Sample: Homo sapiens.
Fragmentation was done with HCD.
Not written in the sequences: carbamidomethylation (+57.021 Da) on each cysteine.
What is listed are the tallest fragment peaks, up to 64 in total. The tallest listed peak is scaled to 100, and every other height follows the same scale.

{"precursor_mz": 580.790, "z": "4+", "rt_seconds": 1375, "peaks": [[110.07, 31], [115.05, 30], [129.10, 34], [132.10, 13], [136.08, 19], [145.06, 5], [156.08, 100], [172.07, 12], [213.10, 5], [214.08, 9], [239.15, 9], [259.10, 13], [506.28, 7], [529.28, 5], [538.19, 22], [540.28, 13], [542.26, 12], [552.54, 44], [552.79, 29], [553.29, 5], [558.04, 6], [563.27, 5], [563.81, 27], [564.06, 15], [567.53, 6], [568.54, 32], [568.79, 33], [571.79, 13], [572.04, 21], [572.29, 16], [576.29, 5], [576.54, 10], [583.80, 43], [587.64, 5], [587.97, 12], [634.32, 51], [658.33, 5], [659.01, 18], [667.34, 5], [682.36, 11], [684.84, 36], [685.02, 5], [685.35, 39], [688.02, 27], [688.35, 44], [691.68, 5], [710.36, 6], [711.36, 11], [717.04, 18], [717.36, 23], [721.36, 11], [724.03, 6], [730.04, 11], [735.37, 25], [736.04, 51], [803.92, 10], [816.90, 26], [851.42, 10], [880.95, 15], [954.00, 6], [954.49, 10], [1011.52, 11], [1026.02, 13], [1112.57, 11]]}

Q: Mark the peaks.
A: y1 = 156.08; y9²⁺ = 540.28; y10²⁺ = 583.80; y11²⁺ = 634.32; y12²⁺ = 684.84; y13²⁺ = 735.37; y14²⁺ = 816.90; y15²⁺ = 880.95; y15³⁺ = 587.64; y17³⁺ = 659.01; y18³⁺ = 688.02; y19³⁺ = 717.04; y20³⁺ = 736.04; b2 = 115.05; b3 = 172.07; b4 = 259.10; b8 = 688.35; b9 = 851.42; b7-H2O = 542.26; parent-H2O⁴⁺ = 576.29; parent-NH3⁴⁺ = 576.54; internal-GS = 145.06; H immonium = 110.07; Y immonium = 136.08; y12²⁺ isotope = 685.35

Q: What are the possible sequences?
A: GGGSSTIKYTTTSSSSRKSYKH
Confidence: probable
Alternative assignments: -